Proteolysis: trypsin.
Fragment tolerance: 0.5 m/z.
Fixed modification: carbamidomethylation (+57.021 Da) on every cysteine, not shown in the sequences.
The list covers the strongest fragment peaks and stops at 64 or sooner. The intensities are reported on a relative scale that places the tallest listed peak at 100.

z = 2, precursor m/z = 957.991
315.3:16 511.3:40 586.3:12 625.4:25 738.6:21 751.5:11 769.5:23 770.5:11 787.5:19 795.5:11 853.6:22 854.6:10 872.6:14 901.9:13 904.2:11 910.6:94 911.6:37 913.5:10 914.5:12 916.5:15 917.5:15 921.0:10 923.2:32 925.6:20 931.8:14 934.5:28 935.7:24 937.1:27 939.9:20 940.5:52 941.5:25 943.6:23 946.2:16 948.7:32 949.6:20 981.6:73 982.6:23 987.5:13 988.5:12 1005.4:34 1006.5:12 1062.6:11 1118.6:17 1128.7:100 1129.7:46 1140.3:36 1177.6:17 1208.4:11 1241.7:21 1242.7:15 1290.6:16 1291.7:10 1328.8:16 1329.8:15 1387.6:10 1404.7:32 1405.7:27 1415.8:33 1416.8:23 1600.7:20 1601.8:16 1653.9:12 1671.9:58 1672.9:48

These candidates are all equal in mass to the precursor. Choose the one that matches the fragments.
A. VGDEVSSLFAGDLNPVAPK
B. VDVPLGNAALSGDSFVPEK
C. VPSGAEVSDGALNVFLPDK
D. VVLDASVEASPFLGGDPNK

A, namely VGDEVSSLFAGDLNPVAPK. Counting the matched b and y ions gives 20 for A, 1 for B, 2 for C and 1 for D.

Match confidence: 0.99
Ions assigned:
315.3  y3
511.3  y5
625.4  y6
738.6  y7
769.5  b8-18
770.5  b8-18 isotope
787.5  b8
853.6  y8
854.6  y8 isotope
910.6  y9
911.6  y9 isotope
916.5  b9-18
934.5  b9
948.7  precursor-18^2+
981.6  y10
982.6  y10 isotope
987.5  b10-18
1062.6  b11
1128.7  y11
1129.7  y11 isotope
1177.6  b12
1241.7  y12
1242.7  y12 isotope
1290.6  b13
1291.7  b13 isotope
1328.8  y13
1329.8  y13 isotope
1387.6  b14-17
1404.7  b14
1405.7  b14 isotope
1415.8  y14
1416.8  y14 isotope
1600.7  b16
1601.8  b16 isotope
1653.9  b17-18
1671.9  b17
1672.9  b17 isotope